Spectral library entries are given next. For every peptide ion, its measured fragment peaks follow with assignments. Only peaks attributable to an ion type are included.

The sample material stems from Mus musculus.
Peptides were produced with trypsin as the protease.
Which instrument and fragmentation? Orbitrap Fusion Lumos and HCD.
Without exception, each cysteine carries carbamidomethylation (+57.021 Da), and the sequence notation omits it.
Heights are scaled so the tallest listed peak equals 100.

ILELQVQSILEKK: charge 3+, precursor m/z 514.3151
{130.086, 5} [y1-17]
{147.113, 13} [y1]
{183.112, 5} [internal-SI-18]
{199.180, 100} [a2]
{201.123, 4} [internal-SI]
{215.139, 33} [internal-LE-28]
{225.123, 16} [internal-LE-18]
{227.175, 35} [b2]
{228.134, 8} [internal-QV]
{242.150, 32} [internal-LQ]
{243.134, 39} [internal-LE]
{257.198, 4} [y2-18]
{275.208, 27} [y2]
{341.219, 5} [internal-LQV]
{353.182, 33} [internal-ELQ-18]
{356.218, 24} [b3]
{371.193, 24} [internal-ELQ]
{386.240, 8} [y3-18]
{404.251, 13} [y3]
{469.304, 4} [b4]
{470.262, 5} [internal-ELQV]
{484.277, 9} [internal-LELQ]
{517.335, 32} [y4]
{527.818, 12} [y9-18^2]
{528.312, 21} [y9-17^2]
{536.821, 7} [y9^2]
{593.365, 33} [y10^2]
{597.361, 8} [b5]
{630.420, 13} [y5]
{648.881, 39} [y11-18^2]
{657.886, 52} [y11^2]
{696.426, 4} [b6]
{714.428, 48} [y12^2]
{717.451, 52} [y6]
{827.500, 7} [y7-18]
{828.486, 20} [y7-17]
{845.509, 54} [y7]
{911.523, 5} [b8]
{944.579, 62} [y8]
{1055.614, 9} [y9-17]
{1072.637, 24} [y9]
{1185.724, 11} [y10]
Posterior probability: 99%